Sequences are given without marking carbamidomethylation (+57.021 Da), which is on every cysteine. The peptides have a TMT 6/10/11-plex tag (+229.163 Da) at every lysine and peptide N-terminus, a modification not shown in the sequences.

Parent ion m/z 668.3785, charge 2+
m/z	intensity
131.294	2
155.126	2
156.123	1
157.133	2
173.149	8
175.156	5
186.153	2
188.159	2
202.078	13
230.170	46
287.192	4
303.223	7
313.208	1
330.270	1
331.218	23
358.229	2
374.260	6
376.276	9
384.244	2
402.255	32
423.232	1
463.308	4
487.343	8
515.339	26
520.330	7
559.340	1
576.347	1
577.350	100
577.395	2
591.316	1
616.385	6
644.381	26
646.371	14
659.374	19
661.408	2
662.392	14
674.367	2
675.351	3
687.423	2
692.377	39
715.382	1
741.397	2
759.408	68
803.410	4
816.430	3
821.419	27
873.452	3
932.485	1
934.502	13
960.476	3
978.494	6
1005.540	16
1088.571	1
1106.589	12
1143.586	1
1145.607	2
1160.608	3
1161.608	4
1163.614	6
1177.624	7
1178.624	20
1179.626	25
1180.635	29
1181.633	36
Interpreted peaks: y1 +K at 376.276, y2 +S at 463.308, y3 +G at 520.330, y4 +G at 577.350, y5 +N[Deamidated] at 692.377, y6 +E at 821.419, y7 +I at 934.502, y8 +A at 1005.540, b1 +T at 331.218, b2 +A at 402.255, b3 +I at 515.339, b4 +E at 644.381, b5 +N[Deamidated] at 759.408, b6 +G at 816.430, b7 +G at 873.452, b8 +S at 960.476, y4-H2O at 559.340, y5-H2O at 674.367, y5-NH3 at 675.351, y6-H2O at 803.410, b2-H2O at 384.244, b5-H2O at 741.397, a1 at 303.223, a2 at 374.260, a3 at 487.343, a4 at 616.385, a8 at 932.485, p-H2O²⁺ at 659.374, intact tag at 230.170
Sequence: TAIEN[Deamidated]GGSK
Conf.: 0.50
Also possible: TALEN[Deamidated]GGSK [0.50]
I/L variants: identical fragment masses.

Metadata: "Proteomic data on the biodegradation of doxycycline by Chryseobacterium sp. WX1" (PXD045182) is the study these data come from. The sample under study is from Chryseobacterium sp. P567. A doxycycline-degrading bacterium, Chryseobacterium sp. WX1, was studied to understand the molecular basis of doxycycline degradation. Cells were grown in triplicate in degradation medium with or without doxycycline (50 mg/L) for 24 h, and proteomes were compared by TMT-labelled quantitative proteomics, with the pooled TMT sample fractionated into 14 runs. Protease: trypsin. Mass spectrometer Orbitrap Exploris 480, fragmentation HCD.